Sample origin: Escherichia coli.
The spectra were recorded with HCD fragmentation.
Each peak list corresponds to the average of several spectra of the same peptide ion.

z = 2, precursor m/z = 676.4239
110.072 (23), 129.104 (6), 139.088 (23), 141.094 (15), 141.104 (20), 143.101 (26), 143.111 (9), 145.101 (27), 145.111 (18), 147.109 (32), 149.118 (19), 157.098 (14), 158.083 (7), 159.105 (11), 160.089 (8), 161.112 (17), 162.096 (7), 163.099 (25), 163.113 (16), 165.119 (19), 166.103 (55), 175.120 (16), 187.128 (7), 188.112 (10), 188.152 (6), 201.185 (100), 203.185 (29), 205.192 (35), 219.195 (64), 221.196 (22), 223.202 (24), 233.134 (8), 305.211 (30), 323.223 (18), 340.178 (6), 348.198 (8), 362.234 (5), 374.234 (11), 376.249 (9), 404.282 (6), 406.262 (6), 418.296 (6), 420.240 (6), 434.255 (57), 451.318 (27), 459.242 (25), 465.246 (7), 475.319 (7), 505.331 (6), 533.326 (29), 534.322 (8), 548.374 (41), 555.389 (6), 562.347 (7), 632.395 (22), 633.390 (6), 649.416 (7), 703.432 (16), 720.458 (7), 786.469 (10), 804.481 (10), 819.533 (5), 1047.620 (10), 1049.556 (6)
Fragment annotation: 451.318: y(1), 548.374: y(2), 649.416: y(3), 720.458: y(4), 819.533: y(5), 434.255: b(1), 533.326: b(2), 632.395: b(3), 703.432: b(4), 804.481: b(5), 786.469: b(5)-H2O, 406.262: a(1), 505.331: a(2), 305.211: tag ion, 534.322: b(2) M+1, 633.390: b(3) M+1
First choice: [iTRAQ8plex]-EVVATPK[iTRAQ8plex] [almost certain, 99%]
Modified residues: an iTRAQ 8-plex tag on the N-terminus and an iTRAQ 8-plex tag on K7
Monoisotopic mass: 1350.8332 Da
Intensity explained: 25%
Backbone bonds with an ion: 6 of 6
Organism: Escherichia coli